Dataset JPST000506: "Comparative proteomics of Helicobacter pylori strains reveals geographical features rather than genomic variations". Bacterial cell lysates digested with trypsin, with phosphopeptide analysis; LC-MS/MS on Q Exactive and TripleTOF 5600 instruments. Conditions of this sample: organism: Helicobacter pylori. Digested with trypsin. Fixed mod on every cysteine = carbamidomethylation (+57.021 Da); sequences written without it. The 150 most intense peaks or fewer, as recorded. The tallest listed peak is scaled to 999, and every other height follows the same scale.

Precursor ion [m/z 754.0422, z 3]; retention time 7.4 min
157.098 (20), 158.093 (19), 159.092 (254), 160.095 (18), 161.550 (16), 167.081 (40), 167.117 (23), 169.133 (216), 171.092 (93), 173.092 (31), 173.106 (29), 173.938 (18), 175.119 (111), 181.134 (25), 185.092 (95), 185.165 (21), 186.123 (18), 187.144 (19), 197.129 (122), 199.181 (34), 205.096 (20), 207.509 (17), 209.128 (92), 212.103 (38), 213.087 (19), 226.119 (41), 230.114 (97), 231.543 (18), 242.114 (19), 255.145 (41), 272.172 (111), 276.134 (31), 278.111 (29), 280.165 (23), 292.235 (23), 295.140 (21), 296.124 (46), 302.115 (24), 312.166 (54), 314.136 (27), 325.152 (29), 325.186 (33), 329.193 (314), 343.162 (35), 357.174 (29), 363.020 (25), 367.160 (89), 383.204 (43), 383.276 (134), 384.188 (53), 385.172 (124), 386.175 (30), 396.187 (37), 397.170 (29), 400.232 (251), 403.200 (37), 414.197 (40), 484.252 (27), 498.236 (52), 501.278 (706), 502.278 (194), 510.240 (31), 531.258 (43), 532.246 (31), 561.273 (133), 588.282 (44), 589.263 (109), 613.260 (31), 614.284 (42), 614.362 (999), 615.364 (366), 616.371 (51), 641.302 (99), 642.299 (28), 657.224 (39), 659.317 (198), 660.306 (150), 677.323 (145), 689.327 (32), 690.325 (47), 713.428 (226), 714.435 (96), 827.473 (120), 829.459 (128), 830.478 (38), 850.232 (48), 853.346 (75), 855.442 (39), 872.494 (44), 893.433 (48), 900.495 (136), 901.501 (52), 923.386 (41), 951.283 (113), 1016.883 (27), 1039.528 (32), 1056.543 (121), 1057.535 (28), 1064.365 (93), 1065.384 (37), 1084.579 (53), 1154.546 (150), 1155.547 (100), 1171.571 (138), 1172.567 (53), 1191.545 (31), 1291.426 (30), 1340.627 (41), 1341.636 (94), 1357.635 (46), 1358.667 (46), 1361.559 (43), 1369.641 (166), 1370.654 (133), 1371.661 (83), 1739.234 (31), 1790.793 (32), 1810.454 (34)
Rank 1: QTTAFGTPVWDDNNVITAGPR
Assignment confidence: 90%
Other candidates: none in contention
Modified residues: none
Monoisotopic mass: 2259.0920 Da
Precursor error: +5.6 ppm
Explained intensity: 60%
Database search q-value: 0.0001
Taxon: Helicobacter pylori
Order taken from the database: Q1-T2, T3-W10, D12-N13
Peak labels:
175.119,y1
272.172,y2
329.193,y3
400.232,y4
501.278,y5
614.362,y6
713.428,y7
827.473,y8
1056.543,y10
1171.571,y11
230.114,b2
158.093,y1-NH3
255.145,y2-NH3
312.166,y3-NH3
383.204,y4-NH3
484.252,y5-NH3
1154.546,y11-NH3
1340.627,y12-NH3
212.103,b2-H2O
213.087,b2-NH3
314.136,b3-NH3
384.188,b4-H2O
385.172,b4-NH3
531.258,b5-H2O
588.282,b6-H2O
589.263,b6-NH3
689.327,b7-H2O
169.133,int(PV-CO)
173.092,int(TA)
197.129,int(PV)
205.096,int(FG)
226.119,int(AGP)
276.134,int(AFG)
302.115,int(WD)
403.200,int(FGTP)
498.236,int(PVWD)
613.260,int(PVWDD)
159.092,immonium W
160.095,immonium W 13C
386.175,b4-NH3 13C
502.278,y5 13C
615.364,y6 13C
616.371,y6 13C2
714.435,y7 13C
1155.547,y11-NH3 13C
1172.567,y11 13C